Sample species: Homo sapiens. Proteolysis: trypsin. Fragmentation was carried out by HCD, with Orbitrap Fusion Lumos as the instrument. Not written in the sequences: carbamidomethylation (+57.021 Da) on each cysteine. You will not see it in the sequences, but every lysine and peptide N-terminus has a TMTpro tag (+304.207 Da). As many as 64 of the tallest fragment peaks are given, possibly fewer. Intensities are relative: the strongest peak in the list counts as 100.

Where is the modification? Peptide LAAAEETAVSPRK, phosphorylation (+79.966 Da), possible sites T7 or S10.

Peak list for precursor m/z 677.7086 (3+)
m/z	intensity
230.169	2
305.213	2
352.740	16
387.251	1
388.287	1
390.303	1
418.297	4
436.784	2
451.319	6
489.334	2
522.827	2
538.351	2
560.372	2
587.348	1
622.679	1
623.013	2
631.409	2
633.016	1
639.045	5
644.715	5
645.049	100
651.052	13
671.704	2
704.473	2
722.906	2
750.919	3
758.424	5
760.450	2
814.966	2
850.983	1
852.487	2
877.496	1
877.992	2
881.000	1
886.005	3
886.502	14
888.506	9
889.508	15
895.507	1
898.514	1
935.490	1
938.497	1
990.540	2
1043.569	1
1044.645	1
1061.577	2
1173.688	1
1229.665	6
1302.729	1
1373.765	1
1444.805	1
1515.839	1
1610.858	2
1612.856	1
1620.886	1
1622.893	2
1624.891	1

S10 accounts for b(7) at 990.540 and b(8) at 1061.577, which T7 cannot do. With the modification at S10, the peptide reads LAAAEETAVS[Phospho]PRK.

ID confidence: 99%
Explained peaks: 645.049 precursor-H3PO4 3+, 352.740 y(3) 2+, 451.319 y(1), 1229.665 b(10)-H3PO4, 758.424 y(12)-H3PO4 2+, 418.297 b(1), 760.450 b(5), 671.704 precursor-H2O 3+, 522.827 y(7)-H3PO4 2+, 305.213 intact tag, 631.409 b(4), 722.906 y(11)-H3PO4 2+, 704.473 y(3), 560.372 b(3), 489.334 b(2), 1061.577 b(8), 436.784 y(5)-H3PO4 2+, 990.540 b(7), 1373.765 y(10)-H3PO4, 1515.839 y(12)-H3PO4, 1302.729 y(9)-H3PO4, 387.251 y(4)-H3PO4 2+, 390.303 a(1), 587.348 y(8)-H3PO4 2+, 1444.805 y(11)-H3PO4, 1173.688 y(8)-H3PO4, 1043.569 b(8)-H2O, 1044.645 y(7)-H3PO4